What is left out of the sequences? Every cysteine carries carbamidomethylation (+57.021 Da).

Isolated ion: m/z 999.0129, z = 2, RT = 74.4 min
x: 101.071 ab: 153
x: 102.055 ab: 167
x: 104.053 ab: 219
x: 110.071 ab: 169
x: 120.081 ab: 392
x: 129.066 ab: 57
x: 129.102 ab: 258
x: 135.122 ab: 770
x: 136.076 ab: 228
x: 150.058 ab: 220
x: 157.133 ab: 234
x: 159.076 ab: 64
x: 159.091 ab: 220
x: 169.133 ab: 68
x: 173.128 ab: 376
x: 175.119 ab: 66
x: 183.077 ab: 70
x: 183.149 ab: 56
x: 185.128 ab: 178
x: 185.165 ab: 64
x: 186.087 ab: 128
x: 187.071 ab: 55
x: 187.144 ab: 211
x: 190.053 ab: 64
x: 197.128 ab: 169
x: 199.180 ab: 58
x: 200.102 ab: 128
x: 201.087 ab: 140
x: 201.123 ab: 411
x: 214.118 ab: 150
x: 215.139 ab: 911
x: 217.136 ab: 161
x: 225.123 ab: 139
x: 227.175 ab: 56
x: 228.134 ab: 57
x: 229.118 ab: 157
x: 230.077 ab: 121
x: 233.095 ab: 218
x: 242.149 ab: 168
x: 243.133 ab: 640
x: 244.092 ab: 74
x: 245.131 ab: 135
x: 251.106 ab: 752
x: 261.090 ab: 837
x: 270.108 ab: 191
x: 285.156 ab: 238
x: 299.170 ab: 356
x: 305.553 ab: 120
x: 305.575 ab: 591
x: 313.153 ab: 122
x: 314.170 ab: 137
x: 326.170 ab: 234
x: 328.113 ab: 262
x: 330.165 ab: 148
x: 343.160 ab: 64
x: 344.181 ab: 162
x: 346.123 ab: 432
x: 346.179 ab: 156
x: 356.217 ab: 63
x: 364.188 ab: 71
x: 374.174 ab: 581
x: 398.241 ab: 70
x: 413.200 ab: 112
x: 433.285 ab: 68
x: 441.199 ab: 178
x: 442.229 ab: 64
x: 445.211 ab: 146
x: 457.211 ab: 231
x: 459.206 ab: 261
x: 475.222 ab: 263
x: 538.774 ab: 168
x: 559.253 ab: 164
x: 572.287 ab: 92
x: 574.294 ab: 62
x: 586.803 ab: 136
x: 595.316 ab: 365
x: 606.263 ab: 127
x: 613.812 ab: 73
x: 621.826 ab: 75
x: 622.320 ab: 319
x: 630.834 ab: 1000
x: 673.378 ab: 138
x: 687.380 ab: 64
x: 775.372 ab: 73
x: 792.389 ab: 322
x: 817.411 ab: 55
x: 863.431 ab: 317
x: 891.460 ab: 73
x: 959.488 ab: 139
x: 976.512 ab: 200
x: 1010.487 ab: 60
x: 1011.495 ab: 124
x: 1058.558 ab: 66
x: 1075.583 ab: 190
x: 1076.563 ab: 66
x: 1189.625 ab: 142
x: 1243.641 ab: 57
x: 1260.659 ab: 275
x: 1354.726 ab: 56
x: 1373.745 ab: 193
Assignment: ALK[Label:13C(6)]NNSNDIVNAIMELTM [99%]
Formula: C77[13C]6H143N23O29S2; Error: +2.4 ppm; Intensity explained: 40%; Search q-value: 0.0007; Protein match: Nascent polypeptide-associated complex subunit alpha (Naca, Q60817); Species: Mus musculus; Measured neutral mass: 1996.011 Da
Explained peaks:
630.834  b_12 2+
251.106  y_2
374.174  internal IME
595.316  b_11 2+
299.170  internal NAI
622.320  b_12-NH3 2+
863.431  b_8
1260.659  b_12
475.222  y_4-H2O
285.156  internal VNA
326.170  internal ELT-H2O
157.133  a_2
150.058  y_1
104.053  immonium M
233.095  y_2-H2O
976.512  b_9
1373.745  b_13
1075.583  b_10
185.128  b_2
102.055  immonium E
344.181  internal ELT
346.179  y_3-H2O
445.211  internal AIME
1189.625  b_11
959.488  b_9-NH3
586.803  b_11-NH3 2+
606.263  y_5-H2O
621.826  b_12-H2O 2+
364.188  y_3
398.241  internal IVNA
433.285  b_4
1058.558  b_10-NH3
442.229  internal NDIV
343.160  internal NDI
687.380  b_13 2+
1243.641  b_12-NH3
817.411  b_15 2+

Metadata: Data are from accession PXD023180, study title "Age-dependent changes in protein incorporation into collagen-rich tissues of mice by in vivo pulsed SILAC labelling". Sample from Mus musculus. The sample: treatment: pulsed SILAC heavy lysine diet. Proteolysis was carried out with trypsin. Spectra were acquired by HCD fragmentation.